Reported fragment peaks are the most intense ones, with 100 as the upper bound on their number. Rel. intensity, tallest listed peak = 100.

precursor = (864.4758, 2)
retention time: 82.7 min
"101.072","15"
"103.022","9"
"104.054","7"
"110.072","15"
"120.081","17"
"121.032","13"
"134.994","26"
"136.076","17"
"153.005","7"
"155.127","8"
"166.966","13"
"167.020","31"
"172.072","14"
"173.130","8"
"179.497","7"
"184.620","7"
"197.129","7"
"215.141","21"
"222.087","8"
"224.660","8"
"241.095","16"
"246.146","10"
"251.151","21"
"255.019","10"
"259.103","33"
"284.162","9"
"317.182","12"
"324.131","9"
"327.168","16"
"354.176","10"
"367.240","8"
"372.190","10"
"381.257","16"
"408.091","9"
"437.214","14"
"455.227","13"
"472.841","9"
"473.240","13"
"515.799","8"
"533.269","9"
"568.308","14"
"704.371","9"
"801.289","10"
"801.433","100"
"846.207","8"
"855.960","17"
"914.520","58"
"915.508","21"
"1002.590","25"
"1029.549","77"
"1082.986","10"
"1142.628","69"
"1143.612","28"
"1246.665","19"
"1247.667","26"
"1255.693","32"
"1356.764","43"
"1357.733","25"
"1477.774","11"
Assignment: GNSLTLIDLPGHESLR(+6)
Estimated confidence: 99%
Mods: a heavy SILAC label on R16 | Formula: C68[13C]6H124N22O25 | Precursor mass error: +3.5 ppm | Share of listed intensity explained: 50% | Bonds covered: 9 of 15 | Source protein: Signal recognition particle receptor subunit beta (SRPRB, Q9Y5M8) | Stretches of unproven order: G1-N2, P10-E13, S14-R16
Fragment annotation: 110.072: immonium H; 172.072: b2; 197.129: int(LT-H2O); 215.141: int(LT); 241.095: b3-H2O; 259.103: b3; 324.131: int(GHE); 354.176: b4-H2O; 372.190: b4; 381.257: y3; 455.227: b5-H2O; 473.240: b5; 568.308: b6-H2O; 801.433: y7; 855.960: precursor-NH3^2; 914.520: y8; 1029.549: y9; 1142.628: y10; 1356.764: y12

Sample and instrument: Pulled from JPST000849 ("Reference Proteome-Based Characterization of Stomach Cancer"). The origin of the sample is Homo sapiens. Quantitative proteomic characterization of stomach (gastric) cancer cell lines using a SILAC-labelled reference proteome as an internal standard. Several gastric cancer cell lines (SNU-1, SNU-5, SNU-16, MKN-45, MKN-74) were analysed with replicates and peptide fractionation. Sample conditions: strain: SNU-16; material: cells; health: stomach cancer; fraction: fraction 6. Proteolytic enzyme: trypsin. How were the spectra acquired? On Q Exactive, using HCD.